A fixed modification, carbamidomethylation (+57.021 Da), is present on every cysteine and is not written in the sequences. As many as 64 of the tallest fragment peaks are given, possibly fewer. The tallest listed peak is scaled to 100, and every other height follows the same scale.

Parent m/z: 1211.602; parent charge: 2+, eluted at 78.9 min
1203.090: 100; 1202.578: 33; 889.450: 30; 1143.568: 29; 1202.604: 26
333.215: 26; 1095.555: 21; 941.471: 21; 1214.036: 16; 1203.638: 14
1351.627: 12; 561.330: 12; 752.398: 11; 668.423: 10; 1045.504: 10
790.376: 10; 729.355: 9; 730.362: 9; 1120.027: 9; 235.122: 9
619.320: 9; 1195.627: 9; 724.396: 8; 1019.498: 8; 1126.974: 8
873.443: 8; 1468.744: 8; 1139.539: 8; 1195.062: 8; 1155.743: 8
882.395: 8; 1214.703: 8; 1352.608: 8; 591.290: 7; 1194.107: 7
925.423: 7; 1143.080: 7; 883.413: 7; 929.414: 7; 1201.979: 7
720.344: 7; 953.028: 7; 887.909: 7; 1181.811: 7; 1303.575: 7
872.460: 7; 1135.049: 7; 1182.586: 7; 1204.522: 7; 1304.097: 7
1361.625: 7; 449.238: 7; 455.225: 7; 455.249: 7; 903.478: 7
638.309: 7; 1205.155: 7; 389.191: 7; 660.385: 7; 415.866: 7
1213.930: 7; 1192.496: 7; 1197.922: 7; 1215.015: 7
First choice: HPQVEQAVLCEIDQDVIDVSK
Probability correct: 0.90
Formula: C103H168N28O37S | Bonds covered: 9 of 20 | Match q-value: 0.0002
Marked peaks: 235.12 b2, 333.22 y3, 561.33 y5, 591.29 b5, 660.39 y6, 790.38 b7, 889.45 b8, 903.48 y8, 1045.50 b18^2, 1143.08 y20^2, 1202.60 precursor-H2O^2, 1203.09 precursor-NH3^2

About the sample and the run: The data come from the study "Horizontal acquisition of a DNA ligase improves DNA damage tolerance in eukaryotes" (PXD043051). Species: Adineta vaga. The sample: material: whole animal soluble protein extract. Digestion enzyme: trypsin. Acquisition instrument: timsTOF Pro.